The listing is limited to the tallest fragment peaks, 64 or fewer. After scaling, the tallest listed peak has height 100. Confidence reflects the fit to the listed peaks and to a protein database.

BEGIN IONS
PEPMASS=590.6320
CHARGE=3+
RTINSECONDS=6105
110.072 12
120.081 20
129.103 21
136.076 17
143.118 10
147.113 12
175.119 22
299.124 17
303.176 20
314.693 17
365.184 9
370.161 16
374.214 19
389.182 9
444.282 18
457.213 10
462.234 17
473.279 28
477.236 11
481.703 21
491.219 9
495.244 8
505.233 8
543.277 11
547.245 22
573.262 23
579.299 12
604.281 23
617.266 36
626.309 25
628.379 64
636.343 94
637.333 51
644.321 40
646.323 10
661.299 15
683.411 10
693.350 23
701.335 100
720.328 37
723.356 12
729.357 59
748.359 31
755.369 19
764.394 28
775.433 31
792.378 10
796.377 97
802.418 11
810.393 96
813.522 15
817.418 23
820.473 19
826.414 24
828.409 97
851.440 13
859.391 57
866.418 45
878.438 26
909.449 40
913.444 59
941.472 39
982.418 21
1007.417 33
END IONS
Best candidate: KLADDTPSLQPFM[Oxidation]YK - 0.99
Theoretical neutral mass: 1768.8706 Da
Mass error: +2.0 ppm
Intensity explained: 30%
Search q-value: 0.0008
From protein: Putative transmembrane protein (BN1205_025590, B6KJ93)
Location: 175-189
Annotation: 120.081 (F immonium), 129.103 (y1-H2O), 136.076 (Y immonium), 147.113 (y1), 457.213 (y3), 543.277 (b5), 604.281 (y4), 626.309 (b6-H2O), 637.333 (y5-CH4SO), 644.321 (b6), 701.335 (y5), 720.328 (y12-H2O^2), 810.393 (b8-H2O), 828.409 (b8)
Probable co-eluting peptide: HYGSTALELC[Carbamidomethyl]YVAAGR [z=3] - 175.119 (y1), 303.176 (y3), 374.214 (y4), 617.266 (b6), 636.343 (y6), 796.377 (y7), 859.391 (b8)

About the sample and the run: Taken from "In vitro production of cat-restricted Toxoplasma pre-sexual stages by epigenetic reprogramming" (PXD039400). Organisms in this study: Homo sapiens and Toxoplasma gondii RH. The sample: strain: RH AP2XII-1 mAID / AP2XI-2 mAID; material: infected human foreskin fibroblast cells; genotype: AP2XII-1 and AP2XI-2 conditional double knockdown (auxin-inducible degron); treatment: indole-3-acetic acid (AP2 depletion); time: 48 h; medium: DMEM with 10% fetal bovine serum. Protease for the digest: trypsin. The mass spectrometer was Q Exactive HF.